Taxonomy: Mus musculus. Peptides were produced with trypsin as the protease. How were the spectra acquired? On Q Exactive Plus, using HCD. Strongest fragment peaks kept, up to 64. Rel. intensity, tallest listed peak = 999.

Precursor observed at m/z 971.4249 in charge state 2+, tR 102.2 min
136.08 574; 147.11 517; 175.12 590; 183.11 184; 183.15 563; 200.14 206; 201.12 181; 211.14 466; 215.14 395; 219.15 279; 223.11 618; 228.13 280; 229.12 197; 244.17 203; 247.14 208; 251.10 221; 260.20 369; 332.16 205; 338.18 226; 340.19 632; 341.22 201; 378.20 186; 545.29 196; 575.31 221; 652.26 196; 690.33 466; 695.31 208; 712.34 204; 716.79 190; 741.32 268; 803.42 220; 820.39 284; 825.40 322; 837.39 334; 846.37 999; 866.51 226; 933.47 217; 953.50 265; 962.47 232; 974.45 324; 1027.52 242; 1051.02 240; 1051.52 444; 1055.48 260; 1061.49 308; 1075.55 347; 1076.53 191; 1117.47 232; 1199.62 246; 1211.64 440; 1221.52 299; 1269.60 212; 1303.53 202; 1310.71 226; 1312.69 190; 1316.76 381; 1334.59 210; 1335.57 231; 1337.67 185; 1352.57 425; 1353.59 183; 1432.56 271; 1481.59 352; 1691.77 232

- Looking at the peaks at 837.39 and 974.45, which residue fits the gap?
  Measured gap 137.06 versus residue mass 137.06: a match to histidine (H).

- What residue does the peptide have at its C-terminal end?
  Lysine (K).

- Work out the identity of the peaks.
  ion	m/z
immonium Y	136.08
y1	147.11
a2	223.11
b2	251.10
y2	260.20
int PLE	340.19
y5	575.31
y6	690.33
y7-NH3	820.39
y7	837.39
y14++	846.37
y8	974.45
y9	1061.49
y10	1221.52
y11	1352.57
y12	1481.59
y14	1691.77

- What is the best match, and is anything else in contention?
  SYPLEMC[Carbamidomethyl]SHFDADEIK, 99%

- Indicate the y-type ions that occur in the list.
  y1, y2, y5, y6, y7, y8, y9, y10, y11, y12 and y14.

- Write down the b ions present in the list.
  b2.

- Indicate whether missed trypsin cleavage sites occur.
  No missed sites.

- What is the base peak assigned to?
  The ion y14++ gives the peak at m/z 846.37; it corresponds to the last 14 residues (PLEMCSHFDADEIK), charge 2+.